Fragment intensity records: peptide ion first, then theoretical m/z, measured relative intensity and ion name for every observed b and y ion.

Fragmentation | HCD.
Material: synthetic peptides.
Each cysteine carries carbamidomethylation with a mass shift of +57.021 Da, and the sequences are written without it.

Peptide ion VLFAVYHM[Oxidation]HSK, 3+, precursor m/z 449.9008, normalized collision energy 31
147.113	38	y1
213.160	34	b2
234.145	32	y2
328.153	10	y5^2
371.204	16	y3
409.684	18	y6^2
431.265	3	b4
459.219	35	y7^2
494.737	44	y8^2
518.239	23	y4
568.271	100	y9^2
601.295	4	b10^2
624.813	31	y10^2
655.298	34	y5
818.361	52	y6
917.430	26	y7
988.467	14	y8

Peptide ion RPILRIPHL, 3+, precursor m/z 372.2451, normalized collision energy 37
132.102	16	y1
240.668	3	b4^2
254.161	8	b2
269.161	10	y2
318.719	100	b5^2
366.214	4	y3
367.245	15	b3
375.261	4	b6^2
423.787	9	b7^2
480.329	28	b4
492.317	1	b8^2
635.399	1	y5
636.430	2	b5
748.483	3	y6
846.567	5	b7
861.567	2	y7
958.620	1	y8

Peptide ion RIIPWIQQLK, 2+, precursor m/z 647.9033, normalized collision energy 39
147.113	30	y1
260.197	17	y2
270.192	8	b2
333.708	7	b5^2
383.277	50	b3
388.255	5	y3
390.250	2	b6^2
454.279	1	b7^2
456.769	1	y7^2
480.329	4	b4
516.314	5	y4
518.309	2	b8^2
574.851	1	b9^2
629.398	4	y5
666.409	100	b5
779.493	54	b6
815.477	2	y6
907.551	40	b7
912.530	6	y7
1025.614	1	y8
1035.610	21	b8
1148.694	3	b9